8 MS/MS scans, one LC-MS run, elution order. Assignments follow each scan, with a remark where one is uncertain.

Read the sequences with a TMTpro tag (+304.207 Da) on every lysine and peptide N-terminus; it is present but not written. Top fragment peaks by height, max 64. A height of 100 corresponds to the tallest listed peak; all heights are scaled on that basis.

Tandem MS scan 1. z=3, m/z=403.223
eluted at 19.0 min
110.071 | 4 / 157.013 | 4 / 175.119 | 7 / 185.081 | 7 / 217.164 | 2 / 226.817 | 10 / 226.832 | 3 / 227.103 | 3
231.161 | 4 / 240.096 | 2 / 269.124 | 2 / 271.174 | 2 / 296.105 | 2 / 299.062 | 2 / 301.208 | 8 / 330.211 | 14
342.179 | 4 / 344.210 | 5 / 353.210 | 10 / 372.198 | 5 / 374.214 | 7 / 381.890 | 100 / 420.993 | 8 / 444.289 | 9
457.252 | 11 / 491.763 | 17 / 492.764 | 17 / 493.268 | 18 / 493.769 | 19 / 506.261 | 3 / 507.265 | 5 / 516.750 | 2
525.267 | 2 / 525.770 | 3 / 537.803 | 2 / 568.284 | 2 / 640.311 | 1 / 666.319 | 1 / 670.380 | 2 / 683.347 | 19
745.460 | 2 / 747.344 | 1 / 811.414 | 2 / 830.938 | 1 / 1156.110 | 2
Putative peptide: RPEM(ox)AQR (probable)
Annotated peaks:
y1: 175.119
b1^2+: 231.161
b2-NH3^2+: 271.174
b3^2+: 344.210
y3: 374.214
parent-CH4SO^3+: 381.890
y4-CH4SO: 457.252
b3-NH3: 670.380
y6-CH4SO: 683.347
y6: 747.344

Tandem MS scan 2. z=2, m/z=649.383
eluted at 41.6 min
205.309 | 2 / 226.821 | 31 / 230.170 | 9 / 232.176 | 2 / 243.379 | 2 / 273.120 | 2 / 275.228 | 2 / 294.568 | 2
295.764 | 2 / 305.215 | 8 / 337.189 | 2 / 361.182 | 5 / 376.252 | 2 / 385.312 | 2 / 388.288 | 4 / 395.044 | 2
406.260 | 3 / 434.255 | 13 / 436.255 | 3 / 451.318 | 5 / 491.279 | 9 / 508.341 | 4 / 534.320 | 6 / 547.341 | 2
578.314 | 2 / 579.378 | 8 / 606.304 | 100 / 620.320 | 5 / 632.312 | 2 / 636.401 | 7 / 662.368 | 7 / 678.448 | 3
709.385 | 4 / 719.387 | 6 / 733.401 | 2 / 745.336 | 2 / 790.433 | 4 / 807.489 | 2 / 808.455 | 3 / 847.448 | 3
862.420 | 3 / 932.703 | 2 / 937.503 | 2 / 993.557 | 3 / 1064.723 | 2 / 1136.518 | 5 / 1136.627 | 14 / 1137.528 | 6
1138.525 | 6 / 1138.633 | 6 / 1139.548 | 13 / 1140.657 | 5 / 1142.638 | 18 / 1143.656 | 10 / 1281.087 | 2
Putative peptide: ADEVAGK (probable)
Annotated peaks:
tag ion: 305.215
b1: 376.252
y1: 451.318
b2: 491.279
y2: 508.341
y3: 579.378
b3: 620.320
y4: 678.448
b4: 719.387
b5: 790.433
y5: 807.489
b6: 847.448

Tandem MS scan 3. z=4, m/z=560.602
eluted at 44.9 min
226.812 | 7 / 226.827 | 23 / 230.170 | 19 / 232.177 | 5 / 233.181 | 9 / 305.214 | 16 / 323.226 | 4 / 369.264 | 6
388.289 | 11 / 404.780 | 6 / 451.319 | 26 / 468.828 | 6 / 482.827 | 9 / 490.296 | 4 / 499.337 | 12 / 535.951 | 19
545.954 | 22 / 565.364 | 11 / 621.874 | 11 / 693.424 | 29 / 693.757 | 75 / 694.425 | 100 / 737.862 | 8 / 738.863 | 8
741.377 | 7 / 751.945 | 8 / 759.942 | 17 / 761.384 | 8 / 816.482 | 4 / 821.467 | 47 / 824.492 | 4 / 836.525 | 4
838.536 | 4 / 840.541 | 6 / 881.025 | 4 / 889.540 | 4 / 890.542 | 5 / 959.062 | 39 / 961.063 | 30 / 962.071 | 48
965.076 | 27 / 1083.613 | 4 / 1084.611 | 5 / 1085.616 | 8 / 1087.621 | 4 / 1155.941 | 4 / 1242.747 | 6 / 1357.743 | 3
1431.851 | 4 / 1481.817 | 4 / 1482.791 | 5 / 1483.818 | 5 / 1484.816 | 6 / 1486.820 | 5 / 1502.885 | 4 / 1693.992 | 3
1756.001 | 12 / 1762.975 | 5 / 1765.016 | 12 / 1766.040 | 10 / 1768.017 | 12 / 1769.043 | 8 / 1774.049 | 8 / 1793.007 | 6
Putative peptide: KAGVYDKNK (probable)
Annotated peaks:
tag ion: 305.214
b1^2+: 369.264
b2^2+: 404.780
y1: 451.319
b4^2+: 482.827
y3^2+: 499.337
y2: 565.364
b6^2+: 621.874
y8^2+: 751.945
b6: 1242.747
y7: 1431.851
y8: 1502.885

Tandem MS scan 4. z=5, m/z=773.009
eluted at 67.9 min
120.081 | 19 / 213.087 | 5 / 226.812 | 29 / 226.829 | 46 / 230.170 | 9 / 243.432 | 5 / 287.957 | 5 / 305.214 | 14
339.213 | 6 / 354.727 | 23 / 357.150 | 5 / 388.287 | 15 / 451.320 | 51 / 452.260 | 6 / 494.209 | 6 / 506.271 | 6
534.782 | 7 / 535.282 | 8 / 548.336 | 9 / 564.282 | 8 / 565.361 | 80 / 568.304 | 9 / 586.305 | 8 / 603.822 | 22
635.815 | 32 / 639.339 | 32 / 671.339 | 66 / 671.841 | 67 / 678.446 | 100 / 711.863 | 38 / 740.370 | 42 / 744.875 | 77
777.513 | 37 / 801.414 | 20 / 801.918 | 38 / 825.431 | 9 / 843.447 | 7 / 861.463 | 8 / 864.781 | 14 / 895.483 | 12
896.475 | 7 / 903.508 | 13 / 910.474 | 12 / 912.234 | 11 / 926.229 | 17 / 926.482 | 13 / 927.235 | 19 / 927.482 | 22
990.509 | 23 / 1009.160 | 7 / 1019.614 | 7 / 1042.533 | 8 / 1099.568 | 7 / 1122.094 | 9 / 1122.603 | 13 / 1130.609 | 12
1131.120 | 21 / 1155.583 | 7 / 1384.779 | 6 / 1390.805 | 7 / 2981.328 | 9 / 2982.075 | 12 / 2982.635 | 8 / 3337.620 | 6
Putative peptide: RGAFAM(ox)GGMAAFIPSKDEEHNNQVLNK (probable)
Annotated peaks:
immonium F: 120.081
tag ion: 305.214
int(NNQ): 357.150
y1: 451.320
int(HNNQ): 494.209
b7^2+: 506.271
b8^2+: 534.782
b8^2+ isotope: 535.282
y2-NH3: 548.336
y2: 565.361
b10^2+: 635.815
b11^2+: 671.339
b11^2+ isotope: 671.841
y3: 678.446
b12^2+: 744.875
y4: 777.513
b13^2+: 801.414
b13^2+ isotope: 801.918
int(PSKDE): 861.463
int(PSKDEE): 990.509
y6: 1019.614
y23^3+: 1042.533
b25^3+: 1099.568
y14-NH3^2+: 1122.094
y14-NH3^2+ isotope: 1122.603
y14^2+: 1130.609
y14^2+ isotope: 1131.120

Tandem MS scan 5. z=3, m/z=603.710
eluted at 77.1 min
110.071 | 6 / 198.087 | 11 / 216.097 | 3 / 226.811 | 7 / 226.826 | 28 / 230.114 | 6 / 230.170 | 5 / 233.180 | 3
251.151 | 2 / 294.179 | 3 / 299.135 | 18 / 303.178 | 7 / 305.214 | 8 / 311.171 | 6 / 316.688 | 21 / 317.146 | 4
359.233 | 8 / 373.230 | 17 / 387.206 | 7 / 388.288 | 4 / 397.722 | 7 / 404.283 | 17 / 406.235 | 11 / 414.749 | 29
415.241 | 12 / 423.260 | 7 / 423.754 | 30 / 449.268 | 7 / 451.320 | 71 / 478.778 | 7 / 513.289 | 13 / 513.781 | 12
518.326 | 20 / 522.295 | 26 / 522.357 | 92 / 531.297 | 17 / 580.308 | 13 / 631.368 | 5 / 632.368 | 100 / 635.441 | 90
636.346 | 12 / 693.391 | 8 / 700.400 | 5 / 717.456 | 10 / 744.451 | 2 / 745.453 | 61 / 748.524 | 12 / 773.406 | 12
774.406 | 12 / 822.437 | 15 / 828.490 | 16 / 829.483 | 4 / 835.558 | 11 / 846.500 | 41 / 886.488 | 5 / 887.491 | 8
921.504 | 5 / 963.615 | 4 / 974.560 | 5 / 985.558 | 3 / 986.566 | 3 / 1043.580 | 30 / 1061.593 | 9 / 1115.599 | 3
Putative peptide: VNNLTQSILAK (confident)
Annotated peaks:
int(QS-H2O): 198.087
int(QS): 216.097
int(TQ): 230.114
int(TQS-H2O): 299.135
tag ion: 305.214
int(TQS): 317.146
b1: 404.283
y1: 451.320
b2: 518.326
y2: 522.357
b3: 632.368
y3: 635.441
a4: 717.456
b4: 745.453
y4: 748.524
b5-H2O: 828.490
y5: 835.558
b5: 846.500
y6: 963.615
b6: 974.560
b7-H2O: 1043.580
b7: 1061.593
Further peaks fit a co-eluting peptide: GSMIEVLHSNFIR (3+, m/z 603.00): b2 449.268, b3 580.308, y5 636.346, b4 693.391, y6 773.406, b5 822.437, y7 886.488, b6 921.504, y8 985.558

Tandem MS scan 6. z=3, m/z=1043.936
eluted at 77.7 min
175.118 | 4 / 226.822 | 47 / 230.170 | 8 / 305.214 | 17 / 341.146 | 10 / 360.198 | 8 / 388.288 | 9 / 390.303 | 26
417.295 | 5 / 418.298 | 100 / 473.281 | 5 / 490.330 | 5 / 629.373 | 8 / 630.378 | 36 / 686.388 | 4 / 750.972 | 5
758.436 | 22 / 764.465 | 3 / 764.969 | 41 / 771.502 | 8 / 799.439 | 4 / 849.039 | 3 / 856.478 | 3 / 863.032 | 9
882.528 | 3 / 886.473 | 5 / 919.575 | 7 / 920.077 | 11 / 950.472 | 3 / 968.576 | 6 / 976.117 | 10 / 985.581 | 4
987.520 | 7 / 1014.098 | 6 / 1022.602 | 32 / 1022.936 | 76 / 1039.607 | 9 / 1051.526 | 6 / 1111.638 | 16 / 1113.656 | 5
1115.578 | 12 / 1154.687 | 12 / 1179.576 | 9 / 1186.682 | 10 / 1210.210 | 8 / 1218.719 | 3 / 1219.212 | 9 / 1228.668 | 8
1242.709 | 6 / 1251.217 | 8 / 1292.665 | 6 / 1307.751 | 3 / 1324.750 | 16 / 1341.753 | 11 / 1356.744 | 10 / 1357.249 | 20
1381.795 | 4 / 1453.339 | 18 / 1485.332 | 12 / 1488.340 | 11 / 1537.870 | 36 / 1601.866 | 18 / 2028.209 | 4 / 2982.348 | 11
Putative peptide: LPDQPLAGKPVLIQTSSM(ox)GVIGGAR (confident)
Annotated peaks:
y1: 175.118
tag ion: 305.214
int(PDQ): 341.146
y4: 360.198
a1: 390.303
b1: 418.298
y5: 473.281
int(GK): 490.330
y7: 629.373
b3: 630.378
b4: 758.436
b9^2+: 764.969
int(PLAGK): 771.502
y9-CH4SO: 799.439
b11^2+: 863.032
y10-CH4SO: 886.473
b12^2+: 919.575
b12^2+ isotope: 920.077
y10: 950.472
b6: 968.576
b13^2+: 976.117
y11-CH4SO: 987.520
parent-CH4SO^3+: 1022.602
parent-CH4SO^3+ isotope: 1022.936
b7: 1039.607
y11: 1051.526
y12-CH4SO: 1115.578
y21-CH4SO^2+: 1154.687
y12: 1179.576
y21^2+: 1186.682
y13-CH4SO: 1228.668
b18-NH3^2+: 1242.709
b18^2+: 1251.217
y13: 1292.665
y24-CH4SO^2+: 1324.750
y14-CH4SO: 1341.753
y24^2+: 1356.744
y24^2+ isotope: 1357.249
y16-CH4SO: 1537.870
y16: 1601.866

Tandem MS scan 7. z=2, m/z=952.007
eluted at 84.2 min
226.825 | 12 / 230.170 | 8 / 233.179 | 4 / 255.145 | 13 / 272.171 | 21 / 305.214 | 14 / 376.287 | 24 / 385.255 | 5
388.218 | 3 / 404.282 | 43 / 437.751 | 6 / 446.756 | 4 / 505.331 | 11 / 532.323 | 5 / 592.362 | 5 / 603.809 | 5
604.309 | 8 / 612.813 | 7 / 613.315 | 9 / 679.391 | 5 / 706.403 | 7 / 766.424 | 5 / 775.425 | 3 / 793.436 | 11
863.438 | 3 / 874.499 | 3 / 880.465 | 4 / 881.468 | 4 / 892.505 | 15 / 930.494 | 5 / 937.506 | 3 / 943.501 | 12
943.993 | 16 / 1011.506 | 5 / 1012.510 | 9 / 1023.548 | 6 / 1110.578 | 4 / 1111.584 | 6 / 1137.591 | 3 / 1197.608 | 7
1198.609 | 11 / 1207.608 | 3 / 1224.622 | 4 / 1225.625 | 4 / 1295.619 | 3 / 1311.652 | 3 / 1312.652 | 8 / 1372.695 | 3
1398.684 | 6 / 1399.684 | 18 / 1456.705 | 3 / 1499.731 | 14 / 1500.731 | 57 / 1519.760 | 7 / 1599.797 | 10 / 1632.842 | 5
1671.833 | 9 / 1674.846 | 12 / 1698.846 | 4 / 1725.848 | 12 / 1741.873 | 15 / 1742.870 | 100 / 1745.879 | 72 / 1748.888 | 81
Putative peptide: VTSNSVMNSFFIPR (confident)
Annotated peaks:
y2-NH3: 255.145
y2: 272.171
tag ion: 305.214
a1: 376.287
y3: 385.255
b1: 404.282
b2: 505.331
y4: 532.323
b3: 592.362
y5: 679.391
b4: 706.403
y6: 766.424
b5-H2O: 775.425
b5: 793.436
y7-NH3: 863.438
b6-H2O: 874.499
y7: 880.465
y7 isotope: 881.468
b6: 892.505
parent-NH3^2+: 943.501
y8: 1011.506
b7: 1023.548
y9: 1110.578
y9 isotope: 1111.584
b8: 1137.591
y10: 1197.608
b9: 1224.622
b9 isotope: 1225.625
y11: 1311.652
y12: 1398.684
y13: 1499.731

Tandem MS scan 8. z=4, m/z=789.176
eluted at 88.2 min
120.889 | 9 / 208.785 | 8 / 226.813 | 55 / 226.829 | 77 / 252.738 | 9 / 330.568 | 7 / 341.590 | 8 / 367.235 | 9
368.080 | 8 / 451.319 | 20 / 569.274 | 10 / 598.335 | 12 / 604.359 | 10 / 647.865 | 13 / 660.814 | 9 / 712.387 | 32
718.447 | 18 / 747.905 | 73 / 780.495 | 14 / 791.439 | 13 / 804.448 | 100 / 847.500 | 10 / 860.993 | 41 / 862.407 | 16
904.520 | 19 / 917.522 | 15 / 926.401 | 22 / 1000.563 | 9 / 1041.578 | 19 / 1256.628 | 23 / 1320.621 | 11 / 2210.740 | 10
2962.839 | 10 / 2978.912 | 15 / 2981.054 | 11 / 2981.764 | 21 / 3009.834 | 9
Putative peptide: VQQMIHPGVEALLLPSPISVEM(ox)SAMR (possible); or VQQMIHPGVEALLLPSPISVEMSAM(ox)R (unlikely)
Same sequence; the site is what is uncertain.
Annotated peaks, taking the likeliest candidate:
b8^2+: 598.335
b9^2+: 647.865
y12^2+: 660.814
b10^2+: 712.387
b11^2+: 747.905
b4: 791.439
b12^2+: 804.448
b13^2+: 860.993
y8-CH4SO: 862.407
b5: 904.520
b14^2+: 917.522
y8: 926.401
b16-H2O^2+: 1000.563
b6: 1041.578
y12-CH4SO: 1256.628
y12: 1320.621

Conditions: Protease used: trypsin. MS instrument: Orbitrap Fusion Lumos.